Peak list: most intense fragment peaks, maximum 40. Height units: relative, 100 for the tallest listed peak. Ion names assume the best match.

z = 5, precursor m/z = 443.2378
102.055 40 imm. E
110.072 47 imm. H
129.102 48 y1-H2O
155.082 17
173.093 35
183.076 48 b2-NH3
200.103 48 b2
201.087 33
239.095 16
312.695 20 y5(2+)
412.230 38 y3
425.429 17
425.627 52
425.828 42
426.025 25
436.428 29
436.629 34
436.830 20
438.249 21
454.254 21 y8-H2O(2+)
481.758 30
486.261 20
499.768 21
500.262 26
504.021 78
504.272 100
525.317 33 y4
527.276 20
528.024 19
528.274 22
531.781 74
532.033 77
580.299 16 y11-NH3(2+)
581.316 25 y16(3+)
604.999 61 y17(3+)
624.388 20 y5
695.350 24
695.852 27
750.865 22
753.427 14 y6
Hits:
#1 AQAEASKRPPGHGATEVLHQK - high, 90%
Modifications: none
Elemental formula: C94H154N32O30
Share of listed intensity explained: 35%
Order not fixed by the main ion series: A1-Q2, A3-E4, S6-T15, H19-K21

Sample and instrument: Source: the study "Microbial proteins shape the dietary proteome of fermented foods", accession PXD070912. Metaproteomic survey of 17 fermented foods, each analysed in triplicate, to measure how much microbial protein contributes to the food proteome. This subset holds three tempeh runs. Sample details: material: tempeh; extract: SDS lysate, S-Trap tryptic peptides. The protein sample was treated with trypsin for digestion. The instrument was Orbitrap Exploris 480, and the fragmentation method was HCD.